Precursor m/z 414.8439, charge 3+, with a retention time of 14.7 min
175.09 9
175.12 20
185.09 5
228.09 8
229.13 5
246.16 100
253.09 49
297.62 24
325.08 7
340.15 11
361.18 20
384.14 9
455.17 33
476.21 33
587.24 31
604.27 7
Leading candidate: AMHDPSQDDAR - 0.99
Mods: none
Theoretical neutral mass: 1241.5095 Da
Explained intensity: 92%
Backbone bonds with an ion: 7 of 10
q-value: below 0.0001
Order not fixed by the main ion series: A1-H3, P5-S6
Peaks accounted for:
- 175.09: a2
- 175.12: y1
- 185.09: internal-PS
- 228.09: b4^2
- 229.13: y2-NH3
- 246.16: y2
- 253.09: internal-HD
- 340.15: b3
- 361.18: y3
- 384.14: internal-MHD
- 455.17: b4
- 476.21: y4
- 587.24: y5-NH3
- 604.27: y5

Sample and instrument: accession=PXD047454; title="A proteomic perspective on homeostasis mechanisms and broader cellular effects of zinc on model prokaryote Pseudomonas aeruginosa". Sample from Pseudomonas aeruginosa PAO1. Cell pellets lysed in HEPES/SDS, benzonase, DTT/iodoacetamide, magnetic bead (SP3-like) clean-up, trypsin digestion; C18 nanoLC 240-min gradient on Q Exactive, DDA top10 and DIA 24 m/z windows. Sample details: material: cells; medium: M9 minimal medium; time: 16 h (mid-log phase). Enzyme used for proteolysis: trypsin. The instrument used was Q Exactive.